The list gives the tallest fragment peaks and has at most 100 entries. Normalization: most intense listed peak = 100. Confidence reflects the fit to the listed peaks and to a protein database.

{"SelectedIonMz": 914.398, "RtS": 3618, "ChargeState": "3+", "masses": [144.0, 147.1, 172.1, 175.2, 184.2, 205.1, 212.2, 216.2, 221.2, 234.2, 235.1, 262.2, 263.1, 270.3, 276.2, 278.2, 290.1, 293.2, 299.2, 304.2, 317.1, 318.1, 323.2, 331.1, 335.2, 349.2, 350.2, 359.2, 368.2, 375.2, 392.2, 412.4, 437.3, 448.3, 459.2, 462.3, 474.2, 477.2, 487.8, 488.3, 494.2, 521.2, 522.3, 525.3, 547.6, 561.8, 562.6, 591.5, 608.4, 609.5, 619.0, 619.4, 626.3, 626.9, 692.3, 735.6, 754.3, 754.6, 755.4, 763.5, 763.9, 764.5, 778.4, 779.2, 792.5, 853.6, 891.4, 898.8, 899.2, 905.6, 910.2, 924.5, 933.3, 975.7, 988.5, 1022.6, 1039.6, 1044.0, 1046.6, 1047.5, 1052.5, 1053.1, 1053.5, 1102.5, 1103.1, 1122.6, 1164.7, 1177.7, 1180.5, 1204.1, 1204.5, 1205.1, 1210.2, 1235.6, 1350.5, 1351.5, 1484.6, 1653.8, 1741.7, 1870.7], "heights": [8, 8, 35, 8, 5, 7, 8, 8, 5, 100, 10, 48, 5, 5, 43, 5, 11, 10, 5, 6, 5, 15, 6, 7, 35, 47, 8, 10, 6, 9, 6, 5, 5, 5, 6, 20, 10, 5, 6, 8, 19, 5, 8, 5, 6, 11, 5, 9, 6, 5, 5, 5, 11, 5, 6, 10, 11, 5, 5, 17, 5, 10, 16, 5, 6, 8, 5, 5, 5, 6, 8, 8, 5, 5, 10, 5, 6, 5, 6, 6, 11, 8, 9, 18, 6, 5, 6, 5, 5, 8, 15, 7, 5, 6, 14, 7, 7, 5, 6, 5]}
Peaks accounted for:
m/z 234.2: y2
m/z 349.2: y3
m/z 172.1: b2
m/z 335.2: b3
m/z 462.3: y4
m/z 1102.5: y19(2+)
m/z 1204.5: y21(2+)
m/z 318.1: b3-17
m/z 1052.5: y18(2+)
m/z 754.3: y6
m/z 375.2: b4-17
m/z 591.5: y5
m/z 924.5: y8
m/z 216.2: y2-18
m/z 147.1: y1
m/z 175.2: y3(2+)
m/z 853.6: y7
m/z 350.2: y3 M+1
m/z 331.1: y3-18
m/z 692.3: b12-18(2+)
m/z 792.5: y14(2+)
m/z 392.2: b4
m/z 1039.6: y9
m/z 521.2: b5-18
m/z 317.1: b3-18
Candidate: NGYGFVEFEDSRDADDAVYELN[Deamidated]SK
Confidence: confident
Molecular formula: C119H169N29O46
Theoretical neutral mass: 2740.1776 Da
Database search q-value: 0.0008
Organism: Mus musculus
Precursor neutral mass: 2740.172 Da
Residues the ladder does not order: N1-G2, E7-D10, S11-D15

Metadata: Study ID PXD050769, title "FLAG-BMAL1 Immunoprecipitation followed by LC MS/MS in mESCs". Sample from Mus musculus. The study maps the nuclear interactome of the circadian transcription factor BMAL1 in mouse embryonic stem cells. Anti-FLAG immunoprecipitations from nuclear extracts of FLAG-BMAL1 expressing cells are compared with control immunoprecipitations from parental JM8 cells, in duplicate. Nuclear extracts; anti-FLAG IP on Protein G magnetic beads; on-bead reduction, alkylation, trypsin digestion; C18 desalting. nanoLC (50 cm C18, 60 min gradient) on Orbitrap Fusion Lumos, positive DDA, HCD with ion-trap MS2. Recorded for this sample: strain: embryonic stem cells; material: nuclear extract; genotype: FLAG-BMAL1 expressing; treatment: anti-FLAG immunoprecipitation; extract: anti-FLAG pull-down, on-bead tryptic digest. Enzyme used for proteolysis: trypsin. Precursor fragmentation: HCD. Fragment tolerance: 0.5 m/z.